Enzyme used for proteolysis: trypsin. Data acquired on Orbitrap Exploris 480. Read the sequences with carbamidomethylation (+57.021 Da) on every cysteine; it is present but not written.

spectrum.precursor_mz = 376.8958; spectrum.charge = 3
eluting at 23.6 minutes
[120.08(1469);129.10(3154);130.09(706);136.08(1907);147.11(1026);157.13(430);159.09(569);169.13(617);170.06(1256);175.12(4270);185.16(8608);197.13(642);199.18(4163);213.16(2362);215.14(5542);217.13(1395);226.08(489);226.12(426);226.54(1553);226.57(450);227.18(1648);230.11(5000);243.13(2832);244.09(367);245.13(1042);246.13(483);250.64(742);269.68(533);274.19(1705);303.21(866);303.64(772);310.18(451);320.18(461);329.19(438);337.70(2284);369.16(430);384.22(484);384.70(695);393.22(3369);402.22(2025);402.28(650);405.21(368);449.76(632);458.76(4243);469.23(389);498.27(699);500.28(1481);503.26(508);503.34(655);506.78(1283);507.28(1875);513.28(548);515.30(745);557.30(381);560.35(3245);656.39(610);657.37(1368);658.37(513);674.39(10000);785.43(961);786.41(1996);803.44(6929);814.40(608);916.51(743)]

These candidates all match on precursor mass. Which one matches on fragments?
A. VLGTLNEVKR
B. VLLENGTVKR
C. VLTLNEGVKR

Choice B, VLLENGTVKR. The number of matched b and y ions is 7 for A, 12 for B and 7 for C.

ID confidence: 0.99
Annotation:
- y1, 175.12
- a2, 185.16
- internal LL-CO, 199.18
- b2, 213.16
- internal LE-CO, 215.14
- internal EN-H2O, 226.08
- internal LL, 227.18
- internal LE, 243.13
- internal EN, 244.09
- y2, 303.21
- y6-NH3^2, 329.19
- y6^2, 337.70
- y7-H2O^2, 393.22
- y7^2, 402.22
- y3, 402.28
- y8-H2O^2, 449.76
- y8^2, 458.76
- y9^2, 515.30
- y5, 560.35
- y6-NH3, 657.37
- y6, 674.39
- y7-H2O, 785.43
- y7-NH3, 786.41
- y7, 803.44
- y8, 916.51